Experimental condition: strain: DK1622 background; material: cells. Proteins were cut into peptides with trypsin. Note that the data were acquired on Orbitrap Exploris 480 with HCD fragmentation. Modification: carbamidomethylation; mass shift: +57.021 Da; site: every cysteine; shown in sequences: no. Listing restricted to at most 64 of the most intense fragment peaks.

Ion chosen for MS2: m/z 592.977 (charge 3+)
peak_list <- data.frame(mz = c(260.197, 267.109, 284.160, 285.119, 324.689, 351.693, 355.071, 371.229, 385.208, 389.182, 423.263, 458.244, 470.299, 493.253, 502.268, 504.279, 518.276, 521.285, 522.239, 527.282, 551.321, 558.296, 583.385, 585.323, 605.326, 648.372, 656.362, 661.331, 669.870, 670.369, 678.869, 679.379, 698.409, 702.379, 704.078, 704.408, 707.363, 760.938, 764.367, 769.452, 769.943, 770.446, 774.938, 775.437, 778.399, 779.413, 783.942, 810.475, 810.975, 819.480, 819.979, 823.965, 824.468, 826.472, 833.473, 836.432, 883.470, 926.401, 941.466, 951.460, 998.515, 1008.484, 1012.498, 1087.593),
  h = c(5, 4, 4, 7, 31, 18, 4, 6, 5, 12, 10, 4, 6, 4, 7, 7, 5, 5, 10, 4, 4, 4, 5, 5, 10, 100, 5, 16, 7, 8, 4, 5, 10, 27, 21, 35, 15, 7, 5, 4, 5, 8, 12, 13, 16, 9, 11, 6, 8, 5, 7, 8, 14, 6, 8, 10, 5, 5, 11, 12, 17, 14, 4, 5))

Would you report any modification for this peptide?
Yes. To be listed: deamidation on N9.

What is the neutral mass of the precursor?
Using (m/z − 1.00728) × 3, the mass is 1775.909 Da.

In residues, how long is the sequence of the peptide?
16 residues long.

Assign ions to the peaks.
260.197 [y2]; 324.689 [y5++]; 371.229 [b3]; 389.182 [int(PQY)]; 423.263 [y3]; 470.299 [b4]; 502.268 [int(PQYL)]; 551.321 [y4]; 583.385 [b5]; 648.372 [y5]; 698.409 [b6]; 769.452 [b7]; 779.413 [y6]; 826.472 [b8]; 836.432 [y7]; 951.460 [y8]; 998.515 [b10]; 1008.484 [y9]

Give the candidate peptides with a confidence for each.
IKEVLDAGN(deam)GMPQYLK [99%]

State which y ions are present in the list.
y2, y3, y4, y5, y6, y7, y8 and y9.

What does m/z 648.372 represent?
The peak at m/z 648.372 is the ion y5, which here means the last 5 residues (PQYLK), charge 1+.

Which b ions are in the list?
b3, b4, b5, b6, b7, b8 and b10.

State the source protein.
Fumarate hydratase class I (fumB, Q1D7K8), residues 422 to 437.